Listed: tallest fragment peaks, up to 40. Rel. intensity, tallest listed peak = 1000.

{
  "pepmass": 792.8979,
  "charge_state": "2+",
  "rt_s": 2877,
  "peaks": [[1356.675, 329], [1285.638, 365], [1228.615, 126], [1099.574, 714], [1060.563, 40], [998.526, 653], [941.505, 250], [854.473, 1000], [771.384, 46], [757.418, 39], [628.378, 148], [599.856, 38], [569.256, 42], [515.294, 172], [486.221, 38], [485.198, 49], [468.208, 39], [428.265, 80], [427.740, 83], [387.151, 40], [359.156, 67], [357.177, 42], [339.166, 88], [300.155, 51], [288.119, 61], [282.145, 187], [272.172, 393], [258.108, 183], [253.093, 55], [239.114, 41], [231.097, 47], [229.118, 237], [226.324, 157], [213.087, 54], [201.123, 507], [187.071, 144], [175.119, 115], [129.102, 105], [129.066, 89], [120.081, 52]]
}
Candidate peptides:
  EVAGETGSPELSGVPR: confident, 99%
Elemental formula: C66H109N19O26; Share of listed intensity explained: 91%; Bonds covered: 13 of 15; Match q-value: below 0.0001
Peak identities: 175.12 is y1 | 272.17 is y2 | 428.27 is y4 | 515.29 is y5 | 628.38 is y6 | 757.42 is y7 | 854.47 is y8 | 427.74 is y8(2+) | 941.51 is y9 | 998.53 is y10 | 1099.57 is y11 | 1228.62 is y12 | 1285.64 is y13 | 1356.68 is y14 | 229.12 is b2 | 300.16 is b3 | 357.18 is b4 | 486.22 is b5 | 282.15 is b3-H2O | 339.17 is b4-H2O | 468.21 is b5-H2O | 569.26 is b6-H2O | 201.12 is a2 | 129.07 is internal AG | 187.07 is internal GE | 213.09 is internal ET-H2O | 231.10 is internal ET | 258.11 is internal AGE | 288.12 is internal GET | 359.16 is internal AGET

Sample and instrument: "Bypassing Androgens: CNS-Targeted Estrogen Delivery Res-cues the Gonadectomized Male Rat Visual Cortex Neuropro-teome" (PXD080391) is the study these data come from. The sample material stems from Rattus norvegicus. Conditions of this sample: strain: Brown Norway; material: visual cortex; treatment: orchiectomy. Enzyme: trypsin. What were the spectra measured on? Orbitrap Exploris 480.